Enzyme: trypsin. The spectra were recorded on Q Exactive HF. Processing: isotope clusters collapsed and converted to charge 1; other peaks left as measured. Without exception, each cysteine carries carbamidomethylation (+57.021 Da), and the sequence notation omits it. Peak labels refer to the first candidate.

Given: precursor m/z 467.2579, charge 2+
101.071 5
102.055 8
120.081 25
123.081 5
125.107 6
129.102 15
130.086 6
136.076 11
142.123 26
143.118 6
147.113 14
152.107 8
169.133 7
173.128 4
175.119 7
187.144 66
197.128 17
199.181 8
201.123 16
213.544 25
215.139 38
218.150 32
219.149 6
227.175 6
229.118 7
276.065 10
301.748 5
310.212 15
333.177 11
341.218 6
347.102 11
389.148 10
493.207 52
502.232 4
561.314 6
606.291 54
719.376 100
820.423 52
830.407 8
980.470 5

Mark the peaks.
mz,ion
147.113,y1 +K
218.150,y2 +A
333.177,y3 +D
493.207,y4 +C
606.291,y5 +L
719.376,y6 +L
820.423,y7 +T
215.139,b2 +LT
129.102,y1-H2O
130.086,y1-NH3
201.123,y2-NH3
197.128,b2-H2O
310.212,b3-H2O
187.144,a2
199.181,internal-LL-CO
227.175,internal-LL
276.065,internal-CD
347.102,internal-CDA
389.148,internal-LCD
502.232,internal-LLCD

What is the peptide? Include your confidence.
LTLLCDAK
Probability: 0.99
Close rivals: n/a

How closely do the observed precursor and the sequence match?
The m/z should be 467.2573 in theory, so the error is +1.2 ppm.

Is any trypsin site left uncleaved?
Missed sites: 0.

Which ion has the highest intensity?
m/z 719.376 is identified as y6, representing the last 6 residues (LLCDAK), charge 1+.